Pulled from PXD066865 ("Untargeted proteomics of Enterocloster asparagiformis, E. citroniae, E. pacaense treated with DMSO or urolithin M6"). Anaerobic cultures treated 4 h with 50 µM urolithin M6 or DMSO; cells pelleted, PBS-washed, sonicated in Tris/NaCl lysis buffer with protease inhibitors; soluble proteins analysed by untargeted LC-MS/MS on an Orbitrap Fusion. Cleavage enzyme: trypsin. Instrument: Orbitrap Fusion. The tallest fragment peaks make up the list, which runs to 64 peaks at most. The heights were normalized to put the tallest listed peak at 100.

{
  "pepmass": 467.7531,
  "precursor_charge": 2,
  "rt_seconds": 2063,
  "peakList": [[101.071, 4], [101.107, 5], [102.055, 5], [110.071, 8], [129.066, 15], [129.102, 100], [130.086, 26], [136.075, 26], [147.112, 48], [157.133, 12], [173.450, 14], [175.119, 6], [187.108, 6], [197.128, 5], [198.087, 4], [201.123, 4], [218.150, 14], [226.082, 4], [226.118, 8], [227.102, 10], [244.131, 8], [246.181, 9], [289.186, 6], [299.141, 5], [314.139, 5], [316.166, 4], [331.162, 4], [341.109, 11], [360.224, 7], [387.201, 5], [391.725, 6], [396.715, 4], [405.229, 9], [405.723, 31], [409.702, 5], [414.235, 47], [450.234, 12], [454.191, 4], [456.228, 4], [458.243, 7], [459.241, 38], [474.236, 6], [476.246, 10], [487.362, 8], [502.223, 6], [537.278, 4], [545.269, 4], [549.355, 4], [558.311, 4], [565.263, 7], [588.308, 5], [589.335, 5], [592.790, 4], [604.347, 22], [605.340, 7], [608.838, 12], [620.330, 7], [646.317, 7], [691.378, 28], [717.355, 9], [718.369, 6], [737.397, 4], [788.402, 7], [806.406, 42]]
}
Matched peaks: 147.112: y1 +K; 218.150: y2 +A; 289.186: y3 +A; 360.224: y4 +A; 604.347: y6 +PF; 691.378: y7 +S; 806.406: y8 +D; 244.131: b2 +KD; 331.162: b3 +S; 646.317: b6 +PFA; 717.355: b7 +A; 788.402: b8 +A; 129.102: y1-H2O; 130.086: y1-NH3; 201.123: y2-NH3; 226.118: b2-H2O; 227.102: b2-NH3; 314.139: b3-NH3; 101.107: a1; 459.241: p-NH3²⁺; 316.166: internal-PFA; 387.201: internal-PFAA; 458.243: internal-PFAAA
Best candidate: KDSPFAAAK [secure]
PTMs: none
Formula: C42H67N11O13
Precursor mass error: -0.4 ppm
Share of listed intensity explained: 54%
Backbone bonds with an ion: 7 of 8
Taxon: [Clostridium] asparagiforme
Precursor neutral mass: 933.492 Da
Residues whose order the peaks leave open: P4-F5